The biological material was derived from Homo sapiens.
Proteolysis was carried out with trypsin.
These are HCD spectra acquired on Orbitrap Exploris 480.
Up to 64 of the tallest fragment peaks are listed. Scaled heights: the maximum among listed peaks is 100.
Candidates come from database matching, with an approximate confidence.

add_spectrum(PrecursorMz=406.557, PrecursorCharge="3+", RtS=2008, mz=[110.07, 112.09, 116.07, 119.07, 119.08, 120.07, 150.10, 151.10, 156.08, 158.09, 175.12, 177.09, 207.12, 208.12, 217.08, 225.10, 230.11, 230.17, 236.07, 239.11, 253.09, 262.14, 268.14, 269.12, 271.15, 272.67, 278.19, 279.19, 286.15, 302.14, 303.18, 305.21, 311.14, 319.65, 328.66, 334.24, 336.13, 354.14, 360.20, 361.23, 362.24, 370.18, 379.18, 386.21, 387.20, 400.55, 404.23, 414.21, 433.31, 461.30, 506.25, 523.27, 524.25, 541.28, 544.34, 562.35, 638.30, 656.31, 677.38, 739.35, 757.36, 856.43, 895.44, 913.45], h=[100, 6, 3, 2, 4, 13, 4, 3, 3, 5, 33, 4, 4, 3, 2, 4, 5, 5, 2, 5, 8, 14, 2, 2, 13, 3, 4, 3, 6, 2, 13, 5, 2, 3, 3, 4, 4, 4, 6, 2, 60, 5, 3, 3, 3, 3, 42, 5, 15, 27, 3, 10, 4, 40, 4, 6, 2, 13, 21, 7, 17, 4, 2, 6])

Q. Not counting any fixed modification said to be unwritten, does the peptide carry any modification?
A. Yes. Mods: a TMTpro tag on the N-terminus.

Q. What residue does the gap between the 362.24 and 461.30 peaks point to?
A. Gap 99.06: valine (V), residue mass 99.07.

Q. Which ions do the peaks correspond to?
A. y1 = 175.12; y2 = 303.18; y3 = 404.23; y4 = 541.28; y4++ = 271.15; y5 = 656.31; y5++ = 328.66; y6 = 757.36; y6++ = 379.18; y7 = 856.43; b1 = 362.24; b2 = 461.30; b3 = 562.35; b4 = 677.38; y1-NH3 = 158.09; y2-NH3 = 286.15; y3-H2O = 386.21; y3-NH3 = 387.20; y4-H2O = 523.27; y4-NH3 = 524.25; y4-H2O++ = 262.14; y5-H2O = 638.30; y5-H2O++ = 319.65; y6-H2O = 739.35; y6-H2O++ = 370.18; b3-H2O = 544.34; a1 = 334.24; a2 = 433.31; p-H2O+++ = 400.55; int(TD) = 217.08; int(DH-CO) = 225.10; int(TQ) = 230.11; int(HT) = 239.11; int(DH) = 253.09; int(TDH-H2O) = 336.13; int(TDH) = 354.14; imm(H) = 110.07; imm(R-NH3) = 112.09; whole tag = 305.21

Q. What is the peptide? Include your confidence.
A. {"(tmtpro)-GVTDHTQR": "confident"}

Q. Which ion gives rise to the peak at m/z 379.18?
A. The signal at m/z 379.18 is annotated y6++: the last 6 residues (TDHTQR), charge 2+.

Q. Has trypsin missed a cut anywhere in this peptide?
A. None.

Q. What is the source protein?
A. Cytoplasmic dynein 1 heavy chain 1 (DYNC1H1, Q14204), residues 3848 to 3855.